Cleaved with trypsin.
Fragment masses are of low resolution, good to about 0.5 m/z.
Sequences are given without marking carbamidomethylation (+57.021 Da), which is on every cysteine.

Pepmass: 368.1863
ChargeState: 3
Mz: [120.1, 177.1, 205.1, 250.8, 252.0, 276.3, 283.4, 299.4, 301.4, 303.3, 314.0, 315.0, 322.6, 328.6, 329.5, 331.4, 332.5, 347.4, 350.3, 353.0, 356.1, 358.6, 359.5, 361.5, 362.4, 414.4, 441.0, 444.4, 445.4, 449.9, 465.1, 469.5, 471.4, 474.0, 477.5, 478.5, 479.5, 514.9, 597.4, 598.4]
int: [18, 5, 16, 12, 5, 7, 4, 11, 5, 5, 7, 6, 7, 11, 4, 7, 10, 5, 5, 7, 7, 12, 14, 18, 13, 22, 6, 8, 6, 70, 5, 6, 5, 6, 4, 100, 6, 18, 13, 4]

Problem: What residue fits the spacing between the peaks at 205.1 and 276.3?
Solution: That is a gap of 71.2, so it matches alanine (A) (residue mass 71.0).

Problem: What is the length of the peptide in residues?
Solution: 10 residues in total.

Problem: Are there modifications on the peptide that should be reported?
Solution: Modifications to report: none.

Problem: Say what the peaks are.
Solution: y9^2+ (478.5); y8^2+ (449.9); y7^2+ (414.4); imm(F) (120.1); b2 (205.1); y5 (597.4); y4^2+ (250.8); y5^2+ (299.4); b3 (276.3); a2 (177.1); y5 iso1 (598.4)

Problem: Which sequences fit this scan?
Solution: FGAVMPHTSR
How sure: 0.99

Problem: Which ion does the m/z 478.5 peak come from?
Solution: m/z 478.5 corresponds to y9^2+, i.e. the last 9 residues (GAVMPHTSR), charge 2+.

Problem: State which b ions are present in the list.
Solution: b2 and b3.

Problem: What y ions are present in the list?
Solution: y4, y5, y7, y8 and y9.